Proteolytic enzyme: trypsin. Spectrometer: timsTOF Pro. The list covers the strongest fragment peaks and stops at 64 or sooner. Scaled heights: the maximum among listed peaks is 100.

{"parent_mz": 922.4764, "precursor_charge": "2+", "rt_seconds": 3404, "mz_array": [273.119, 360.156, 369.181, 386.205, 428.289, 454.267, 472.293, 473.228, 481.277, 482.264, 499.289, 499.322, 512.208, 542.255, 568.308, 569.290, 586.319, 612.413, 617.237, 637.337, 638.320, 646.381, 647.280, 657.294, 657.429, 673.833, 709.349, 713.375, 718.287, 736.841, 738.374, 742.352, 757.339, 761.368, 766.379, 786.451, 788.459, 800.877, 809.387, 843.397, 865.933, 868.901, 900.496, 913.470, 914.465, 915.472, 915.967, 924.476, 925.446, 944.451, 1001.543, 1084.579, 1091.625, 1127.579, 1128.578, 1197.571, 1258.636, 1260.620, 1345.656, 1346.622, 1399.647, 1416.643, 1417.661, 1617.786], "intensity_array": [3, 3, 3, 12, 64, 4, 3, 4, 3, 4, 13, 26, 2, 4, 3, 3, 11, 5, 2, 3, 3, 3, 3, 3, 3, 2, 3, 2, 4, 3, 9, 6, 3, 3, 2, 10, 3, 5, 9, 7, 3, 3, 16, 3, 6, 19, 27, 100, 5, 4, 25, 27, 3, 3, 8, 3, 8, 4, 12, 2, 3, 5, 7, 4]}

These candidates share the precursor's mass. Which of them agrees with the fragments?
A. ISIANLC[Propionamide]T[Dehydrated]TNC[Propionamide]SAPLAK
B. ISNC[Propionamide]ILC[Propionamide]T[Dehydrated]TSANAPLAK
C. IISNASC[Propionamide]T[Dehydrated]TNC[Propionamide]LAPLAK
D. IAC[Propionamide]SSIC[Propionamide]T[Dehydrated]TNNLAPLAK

Option C. The matched b and y ions number 6 for A, 4 for B, 17 for C and 5 for D.

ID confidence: highly likely
Peak labels: 428.289: y4, 499.322: y5, 612.413: y6, 786.451: y7, 900.496: y8, 1001.543: y9, 1084.579: y10, 1258.636: y11, 1345.656: y12, 1617.786: y15, 809.387: y15^2, 865.933: y16^2, 499.289: b5, 586.319: b6, 843.397: b8, 944.451: b9, 1416.643: b13, 800.877: y15-17^2, 481.277: b5-18, 482.264: b5-17, 568.308: b6-18, 569.290: b6-17, 742.352: b7-18, 1399.647: b13-17, 913.470: precursor-18^2, 273.119: int(SNA), 386.205: int(ISNA)